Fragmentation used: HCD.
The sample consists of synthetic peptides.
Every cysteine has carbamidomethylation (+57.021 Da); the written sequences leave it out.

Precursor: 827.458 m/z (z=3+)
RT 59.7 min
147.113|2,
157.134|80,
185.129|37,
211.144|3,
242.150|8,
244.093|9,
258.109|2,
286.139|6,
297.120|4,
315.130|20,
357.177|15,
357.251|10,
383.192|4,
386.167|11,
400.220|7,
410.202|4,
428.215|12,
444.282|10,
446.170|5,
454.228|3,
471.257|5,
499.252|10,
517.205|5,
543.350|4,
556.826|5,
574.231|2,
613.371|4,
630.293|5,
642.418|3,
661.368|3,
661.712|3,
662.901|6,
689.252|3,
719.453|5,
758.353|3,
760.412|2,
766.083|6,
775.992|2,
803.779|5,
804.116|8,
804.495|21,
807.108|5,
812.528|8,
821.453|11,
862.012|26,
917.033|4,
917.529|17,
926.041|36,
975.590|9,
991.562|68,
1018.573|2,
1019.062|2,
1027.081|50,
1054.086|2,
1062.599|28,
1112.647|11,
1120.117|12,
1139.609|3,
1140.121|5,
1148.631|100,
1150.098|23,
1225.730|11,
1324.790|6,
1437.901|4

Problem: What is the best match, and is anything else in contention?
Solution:
1) AIGDAAMQDGLLVLHYGLVVSPLK	secure, 99%

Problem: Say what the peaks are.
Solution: 147.113 y1; 357.251 y3; 444.282 y4; 543.350 y5; 642.418 y6; 812.528 y8; 975.590 y9; 1112.647 y10; 556.826 y10^2; 1225.730 y11; 613.371 y11^2; 1324.790 y12; 662.901 y12^2; 719.453 y13^2; 775.992 y14^2; 804.495 y15^2; 862.012 y16^2; 926.041 y17^2; 991.562 y18^2; 1027.081 y19^2; 1062.599 y20^2; 1120.117 y21^2; 1148.631 y22^2; 766.083 y22^3; 803.779 y23^3; 185.129 b2; 242.150 b3; 357.177 b4; 428.215 b5; 499.252 b6; 630.293 b7; 758.353 b8; 917.033 y17-H2O^2; 917.529 y17-NH3^2; 1018.573 y19-NH3^2; 1054.086 y20-NH3^2; 1139.609 y22-H2O^2; 1140.121 y22-NH3^2; 410.202 b5-H2O; 157.134 a2; 400.220 a5; 471.257 a6; 821.453 parent-H2O^3; 211.144 int PL; 244.093 int QD; 258.109 int DAA; 286.139 int IGD; 315.130 int GDAA; 446.170 int AMQD; 804.116 y23^3 iso1